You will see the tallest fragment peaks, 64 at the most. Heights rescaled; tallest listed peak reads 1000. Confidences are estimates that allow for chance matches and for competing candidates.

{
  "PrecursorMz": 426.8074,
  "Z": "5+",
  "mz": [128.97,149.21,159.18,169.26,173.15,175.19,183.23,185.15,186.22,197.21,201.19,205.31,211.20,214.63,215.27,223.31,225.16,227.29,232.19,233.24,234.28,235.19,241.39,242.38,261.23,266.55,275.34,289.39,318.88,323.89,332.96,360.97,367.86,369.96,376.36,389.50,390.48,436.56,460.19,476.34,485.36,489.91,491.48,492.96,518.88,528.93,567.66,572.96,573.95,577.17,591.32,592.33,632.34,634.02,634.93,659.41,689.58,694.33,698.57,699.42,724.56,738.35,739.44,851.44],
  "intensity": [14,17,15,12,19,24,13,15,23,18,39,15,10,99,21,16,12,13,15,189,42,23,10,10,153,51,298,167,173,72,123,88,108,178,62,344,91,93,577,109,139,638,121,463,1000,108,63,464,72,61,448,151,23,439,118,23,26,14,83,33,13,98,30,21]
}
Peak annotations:
659.41: y5
634.02: y10++
698.57: y11++ +E
489.91: y12+++ +A
518.88: y13+++ +S
577.17: b5
289.39: b5++
332.96: b6++ +S
491.48: b13+++
460.19: y7++ or y11-H2O+++
528.93: y8++ or b10-H2O++
Likeliest peptide: GKEDFSAEPLHFLQC[+57.0215]HSK (confidence 99%)
Elemental formula: C94H140N26O29S | Calculated mass: 2129.0000 Da | Precursor error: +0.3 ppm | Cleavages seen: 5 of 17 | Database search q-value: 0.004 | Protein: Leucine-rich repeat and WD repeat-containing protein 1 (LRWD1, A0A8V1AHE4) | Position in protein: 522-539 | Taxon: Gallus gallus

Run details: The biological material was derived from Gallus gallus. The study uses SILAC-based quantitative proteomics to characterise the protein composition of the mitotic chromosome scaffold in chicken cells. Heavy-labelled (Arg10/Lys8) and light samples are mixed and measured together, so each run holds several conditions. Protease: trypsin. The mass spectrometer used for acquisition was LTQ Orbitrap Velos. Fragments were measured at unit resolution, so match them within 0.5 m/z.